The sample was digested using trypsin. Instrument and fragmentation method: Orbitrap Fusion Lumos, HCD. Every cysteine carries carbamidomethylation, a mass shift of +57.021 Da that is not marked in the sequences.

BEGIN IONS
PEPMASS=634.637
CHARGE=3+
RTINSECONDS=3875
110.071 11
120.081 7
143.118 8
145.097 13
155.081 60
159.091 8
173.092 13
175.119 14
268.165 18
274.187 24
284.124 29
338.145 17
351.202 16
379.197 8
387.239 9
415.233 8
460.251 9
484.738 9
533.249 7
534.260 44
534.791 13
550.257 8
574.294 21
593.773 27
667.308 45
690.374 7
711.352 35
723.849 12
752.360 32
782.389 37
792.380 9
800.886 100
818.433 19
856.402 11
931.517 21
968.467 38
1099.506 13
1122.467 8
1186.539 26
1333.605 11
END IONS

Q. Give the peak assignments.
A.
110.071: imm. H
120.081: imm. F
145.097: a2
155.081: b2-H2O
159.091: imm. W
173.092: b2
175.119: y1
268.165: PGL internal
274.187: y2
284.124: b3-H2O
415.233: PGLF internal
460.251: y4
484.738: y8 2+
534.260: y14 3+
550.257: y9 2+
574.294: y5
593.773: y10 2+
667.308: y11 2+
711.352: y6
723.849: y12 2+
752.360: y13 2+
782.389: y7
792.380: y14-NH3 2+
800.886: y14 2+
856.402: y15-H2O 2+
968.467: y8
1099.506: y9
1186.539: y10
1333.605: y11

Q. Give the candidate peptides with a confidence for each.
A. ATEPGLFSMWAHNGEVR (confidence 99%)